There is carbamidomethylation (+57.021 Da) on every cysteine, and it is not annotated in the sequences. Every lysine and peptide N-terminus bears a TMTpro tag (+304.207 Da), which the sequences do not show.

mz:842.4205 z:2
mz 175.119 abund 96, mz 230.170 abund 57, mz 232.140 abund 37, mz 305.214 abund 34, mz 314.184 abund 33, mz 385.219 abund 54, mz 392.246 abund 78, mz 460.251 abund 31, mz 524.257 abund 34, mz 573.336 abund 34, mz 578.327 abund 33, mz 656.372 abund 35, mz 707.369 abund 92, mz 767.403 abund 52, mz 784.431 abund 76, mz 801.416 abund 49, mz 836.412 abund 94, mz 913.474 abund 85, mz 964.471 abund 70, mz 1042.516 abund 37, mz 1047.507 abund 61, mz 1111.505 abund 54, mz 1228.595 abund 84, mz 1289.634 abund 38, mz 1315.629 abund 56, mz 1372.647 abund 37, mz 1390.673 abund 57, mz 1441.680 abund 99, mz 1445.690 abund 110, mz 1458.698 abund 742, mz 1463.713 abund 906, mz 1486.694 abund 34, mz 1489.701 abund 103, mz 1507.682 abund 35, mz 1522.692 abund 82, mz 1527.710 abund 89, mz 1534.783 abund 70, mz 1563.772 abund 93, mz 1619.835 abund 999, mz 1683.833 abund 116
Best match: SWEEQM(+15.99)IEVGR (prob. 90%)
Modifications: oxidation on M6; Monoisotopic mass: 1682.8259 Da; Mass error: +0.3 ppm; Source protein: Transcription factor A, mitochondrial (TFAM, Q00059); Organism: Homo sapiens; Precursor neutral mass: 1682.826 Da; Order not shown by the fragments: E8-V9
Assigned peaks: y1 175.119, y2 232.140, tag ion 305.214, y3-NH3 314.184, b1 392.246, y4 460.251, y5 573.336, b2 578.327, y6-CH4SO 656.372, b3 707.369, y7-CH4SO 784.431, b4 836.412, y8-CH4SO 913.474, b5 964.471, y9-CH4SO 1042.516, b6-CH4SO 1047.507, b6 1111.505, y10-CH4SO 1228.595, b8-CH4SO 1289.634, p 1683.833

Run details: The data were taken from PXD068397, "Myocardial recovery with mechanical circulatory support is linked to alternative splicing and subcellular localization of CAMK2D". The sample derives from Homo sapiens. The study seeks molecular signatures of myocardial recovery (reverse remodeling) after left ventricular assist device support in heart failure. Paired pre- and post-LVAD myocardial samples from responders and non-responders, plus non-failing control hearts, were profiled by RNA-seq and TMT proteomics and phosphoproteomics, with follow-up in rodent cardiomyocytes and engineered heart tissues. Proteolysis: trypsin. The experiment used Q Exactive HF-X as its mass spectrometer. The peak lists were processed by MaxQuant, which moves fragments of known charge to their 1+ m/z.